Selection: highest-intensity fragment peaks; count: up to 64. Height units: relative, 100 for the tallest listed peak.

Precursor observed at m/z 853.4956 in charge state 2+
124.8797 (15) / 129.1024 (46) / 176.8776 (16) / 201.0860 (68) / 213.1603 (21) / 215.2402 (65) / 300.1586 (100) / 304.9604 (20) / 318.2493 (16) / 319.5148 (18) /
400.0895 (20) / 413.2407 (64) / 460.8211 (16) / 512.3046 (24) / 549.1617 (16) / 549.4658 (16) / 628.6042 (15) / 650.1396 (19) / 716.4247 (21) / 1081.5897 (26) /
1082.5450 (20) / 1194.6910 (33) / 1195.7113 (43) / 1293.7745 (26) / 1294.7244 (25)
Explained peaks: {"y7": 716.4247, "y10 +VEH": 1081.5897, "y11 +L": 1194.6910, "y12 +V": 1293.7745, "b2 +AE": 201.0860, "b3 +V": 300.1586, "b4 +L": 413.2407, "b5 +V": 512.3046, "y1-H2O": 129.1024, "int(VL)": 213.1603}
Top candidate: AEVLVLVEHAEGALKK
How sure: 0.90
PTMs: none; Elemental formula: C77H132N20O23; Calculated monoisotopic mass: 1704.9774 Da; Error: -0.5 ppm; Bond coverage: 6 of 15; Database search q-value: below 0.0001; Protein's organism: Mycobacterium tuberculosis; Observed mass: 1704.977 Da; Residues the ladder does not order: A1-E2, V7-H9, A10-K16

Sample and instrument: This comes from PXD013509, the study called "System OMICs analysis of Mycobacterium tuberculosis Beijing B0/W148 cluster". Sample from Mycobacterium tuberculosis. Sample conditions: material: cells; medium: Middlebrook 7H9 with OADC; extract: whole-cell lysate, in-gel trypsin digest. The digest was prepared with trypsin. Instrument: Q Exactive.